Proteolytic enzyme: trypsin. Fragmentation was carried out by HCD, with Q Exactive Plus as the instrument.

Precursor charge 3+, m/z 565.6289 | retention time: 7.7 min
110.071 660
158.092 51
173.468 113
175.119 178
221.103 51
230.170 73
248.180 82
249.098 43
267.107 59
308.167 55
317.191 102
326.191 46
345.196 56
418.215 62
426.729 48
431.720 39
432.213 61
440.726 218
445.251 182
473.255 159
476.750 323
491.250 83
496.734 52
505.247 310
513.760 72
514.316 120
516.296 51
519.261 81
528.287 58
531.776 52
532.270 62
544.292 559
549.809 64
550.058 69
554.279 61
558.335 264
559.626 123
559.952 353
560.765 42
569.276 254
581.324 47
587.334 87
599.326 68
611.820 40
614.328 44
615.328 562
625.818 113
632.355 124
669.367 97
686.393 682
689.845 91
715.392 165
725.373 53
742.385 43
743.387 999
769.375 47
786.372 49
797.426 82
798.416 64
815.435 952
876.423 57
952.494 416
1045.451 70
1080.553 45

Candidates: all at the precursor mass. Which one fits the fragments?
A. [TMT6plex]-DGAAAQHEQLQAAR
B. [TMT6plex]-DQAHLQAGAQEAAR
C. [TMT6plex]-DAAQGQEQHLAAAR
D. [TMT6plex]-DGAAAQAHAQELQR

Chosen: A ([TMT6plex]-DGAAAQHEQLQAAR). The counts of b and y ions that match are 21 for A, 8 for B, 7 for C and 10 for D.

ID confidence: firm
Peaks accounted for:
110.071 imm H
158.092 y1-NH3
175.119 y1
230.170 tag ion
249.098 int. HE-H2O
267.107 int. HE
317.191 y3
345.196 b1
431.720 b7-H2O 2+
432.213 b7-NH3 2+
440.726 b7 2+
445.251 y4
473.255 b3
476.750 y8 2+
496.734 b8-NH3 2+
505.247 b8 2+
516.296 a4
531.776 y9-H2O 2+
532.270 y9-NH3 2+
544.292 b4
558.335 y5
559.626 prec-H2O 3+
559.952 prec-NH3 3+
560.765 b9-NH3 2+
569.276 b9 2+
587.334 a5
611.820 y11 2+
615.328 b5
625.818 b10 2+
669.367 y6-NH3
686.393 y6
689.845 b11 2+
715.392 a6
725.373 b12 2+
743.387 b6
797.426 y7-H2O
798.416 y7-NH3
815.435 y7
952.494 y8
1080.553 y9